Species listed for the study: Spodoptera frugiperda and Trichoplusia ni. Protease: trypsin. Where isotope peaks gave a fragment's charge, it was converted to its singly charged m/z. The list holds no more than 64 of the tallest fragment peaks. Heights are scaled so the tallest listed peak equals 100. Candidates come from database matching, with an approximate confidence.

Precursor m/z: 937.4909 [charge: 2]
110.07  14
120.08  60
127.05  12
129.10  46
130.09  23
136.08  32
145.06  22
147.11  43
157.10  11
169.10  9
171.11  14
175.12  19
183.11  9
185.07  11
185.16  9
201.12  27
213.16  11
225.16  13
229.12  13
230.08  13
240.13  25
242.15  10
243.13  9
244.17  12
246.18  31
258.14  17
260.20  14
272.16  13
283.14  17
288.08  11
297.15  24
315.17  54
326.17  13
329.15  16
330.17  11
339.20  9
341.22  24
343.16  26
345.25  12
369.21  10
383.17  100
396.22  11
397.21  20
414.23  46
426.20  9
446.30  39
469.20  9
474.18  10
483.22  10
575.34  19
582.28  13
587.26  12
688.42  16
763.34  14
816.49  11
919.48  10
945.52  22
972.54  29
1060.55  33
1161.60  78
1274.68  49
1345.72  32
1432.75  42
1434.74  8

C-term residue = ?
Lysine, written K.

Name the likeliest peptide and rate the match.
VGDGLSALTDEQLETVVK (secure)

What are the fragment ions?
147.11 y1+, 246.18 y2+, 345.25 y3+, 446.30 y4+, 575.34 y5+, 688.42 y6+, 816.49 y7+, 945.52 y8+, 1060.55 y9+, 1161.60 y10+, 1274.68 y11+, 1345.72 y12+, 1432.75 y13+, 157.10 b2+, 329.15 b4+, 130.09 y1-NH3+, 582.28 b7-H2O+, 129.10 a2+, 230.08 int(GDG), 240.13 int(GLS-H2O), 258.14 int(GLS), 272.16 int(LSA), 330.17 int(LTD), 343.16 int(GDGL), 474.18 int(TDEQ)

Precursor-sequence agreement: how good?
Since the calculated m/z is 937.4913, the error works out to -0.4 ppm.